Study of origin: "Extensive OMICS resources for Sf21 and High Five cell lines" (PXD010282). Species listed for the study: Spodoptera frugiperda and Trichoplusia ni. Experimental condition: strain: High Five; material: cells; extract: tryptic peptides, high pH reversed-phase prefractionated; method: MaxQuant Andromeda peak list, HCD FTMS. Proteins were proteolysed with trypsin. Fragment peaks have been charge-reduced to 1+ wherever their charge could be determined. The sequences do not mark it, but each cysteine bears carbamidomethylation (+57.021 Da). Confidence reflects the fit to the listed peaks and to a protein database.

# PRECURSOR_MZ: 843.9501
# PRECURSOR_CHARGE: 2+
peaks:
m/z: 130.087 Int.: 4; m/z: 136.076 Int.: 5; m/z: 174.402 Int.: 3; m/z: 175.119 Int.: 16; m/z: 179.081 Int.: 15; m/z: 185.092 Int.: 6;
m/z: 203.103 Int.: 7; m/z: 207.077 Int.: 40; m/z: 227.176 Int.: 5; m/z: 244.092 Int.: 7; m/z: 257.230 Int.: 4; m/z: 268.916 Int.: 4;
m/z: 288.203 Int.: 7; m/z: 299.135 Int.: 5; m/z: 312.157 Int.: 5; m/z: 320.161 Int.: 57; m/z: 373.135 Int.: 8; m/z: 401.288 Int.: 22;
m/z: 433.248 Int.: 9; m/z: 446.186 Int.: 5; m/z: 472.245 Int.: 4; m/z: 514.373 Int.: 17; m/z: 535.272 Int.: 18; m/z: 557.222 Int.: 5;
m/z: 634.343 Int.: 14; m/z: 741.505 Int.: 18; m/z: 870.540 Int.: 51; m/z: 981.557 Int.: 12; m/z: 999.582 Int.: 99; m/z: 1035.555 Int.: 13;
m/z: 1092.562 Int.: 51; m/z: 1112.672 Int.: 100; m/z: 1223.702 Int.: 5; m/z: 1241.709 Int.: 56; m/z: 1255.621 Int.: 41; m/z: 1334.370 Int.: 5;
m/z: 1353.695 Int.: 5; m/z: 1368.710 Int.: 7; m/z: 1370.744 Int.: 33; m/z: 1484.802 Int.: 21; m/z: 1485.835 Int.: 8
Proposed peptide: TTNEELEENLLLIR 99%
Elemental formula: C72H123N19O27
Monoisotopic mass: 1685.8836 Da
Intensity explained: 60%
Backbone bonds with an ion: 11 of 13
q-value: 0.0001
Organism: Trichoplusia ni
Neutral mass: 1685.886 Da
Peaks accounted for: 175.119 is y1, 288.203 is y2, 401.288 is y3, 514.373 is y4, 741.505 is y6, 870.540 is y7, 999.582 is y8, 1112.672 is y9, 1241.709 is y10, 1370.744 is y11, 1484.802 is y12, 203.103 is b2, 446.186 is b4, 1223.702 is y10-H2O, 185.092 is b2-H2O, 299.135 is b3-H2O, 557.222 is b5-H2O, 227.176 is LL internal, 244.092 is NE internal, 373.135 is NEE internal